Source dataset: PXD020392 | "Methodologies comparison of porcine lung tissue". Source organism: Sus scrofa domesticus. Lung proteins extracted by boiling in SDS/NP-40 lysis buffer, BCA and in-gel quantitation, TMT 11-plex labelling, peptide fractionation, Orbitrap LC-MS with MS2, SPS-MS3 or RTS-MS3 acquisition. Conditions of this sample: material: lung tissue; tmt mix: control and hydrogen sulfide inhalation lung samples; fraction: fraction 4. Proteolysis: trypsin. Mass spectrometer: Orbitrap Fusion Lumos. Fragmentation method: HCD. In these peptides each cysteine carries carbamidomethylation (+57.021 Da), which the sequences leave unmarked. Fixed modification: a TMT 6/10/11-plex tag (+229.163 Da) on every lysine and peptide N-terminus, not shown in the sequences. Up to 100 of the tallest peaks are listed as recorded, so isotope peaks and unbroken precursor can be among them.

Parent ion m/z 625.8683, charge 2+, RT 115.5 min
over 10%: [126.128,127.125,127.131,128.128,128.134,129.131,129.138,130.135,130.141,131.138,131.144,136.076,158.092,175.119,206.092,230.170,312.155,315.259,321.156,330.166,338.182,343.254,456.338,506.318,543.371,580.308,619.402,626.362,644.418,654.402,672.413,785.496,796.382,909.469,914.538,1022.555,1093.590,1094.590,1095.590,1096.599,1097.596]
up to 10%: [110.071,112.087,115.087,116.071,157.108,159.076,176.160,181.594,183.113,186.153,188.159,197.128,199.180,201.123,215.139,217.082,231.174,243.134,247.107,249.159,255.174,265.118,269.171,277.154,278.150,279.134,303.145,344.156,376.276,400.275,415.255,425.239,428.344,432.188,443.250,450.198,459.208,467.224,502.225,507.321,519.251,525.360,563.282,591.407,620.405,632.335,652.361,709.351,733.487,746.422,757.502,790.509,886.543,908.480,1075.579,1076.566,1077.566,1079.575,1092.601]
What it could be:
- LYLIGTGER (0.99)
Molecular formula: C54[13C]4H96N13[15N]O16
Bond coverage: 5 of 8
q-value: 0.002
Measured neutral mass: 1249.722 Da
Peak assignments: {"112.087": "immonium R-NH3", "126.128": "reporter ion", "127.125": "reporter ion", "127.131": "reporter ion", "128.128": "reporter ion", "128.134": "reporter ion", "129.131": "reporter ion", "129.138": "reporter ion", "130.135": "reporter ion", "130.141": "reporter ion", "131.138": "reporter ion", "131.144": "reporter ion", "136.076": "immonium Y", "157.108": "y1-H2O", "158.092": "y1-NH3", "175.119": "y1", "230.170": "tag ion", "231.174": "tag ion M+1", "315.259": "a1", "343.254": "b1", "344.156": "y3-NH3", "502.225": "y5-NH3", "506.318": "b2", "507.321": "b2 M+1", "519.251": "y5", "591.407": "a3", "619.402": "b3", "620.405": "b3 M+1", "632.335": "y6", "908.480": "y8"}
Further peaks fit a co-eluting peptide: LISEIEYR, 2+, precursor 626.36. Ions: y2 338.182, b2 456.338, y3 467.224, b3 543.371, y4 580.308, b4 672.413, y5 709.351, b5 785.496, y6 796.382, y7 909.469, b6 914.538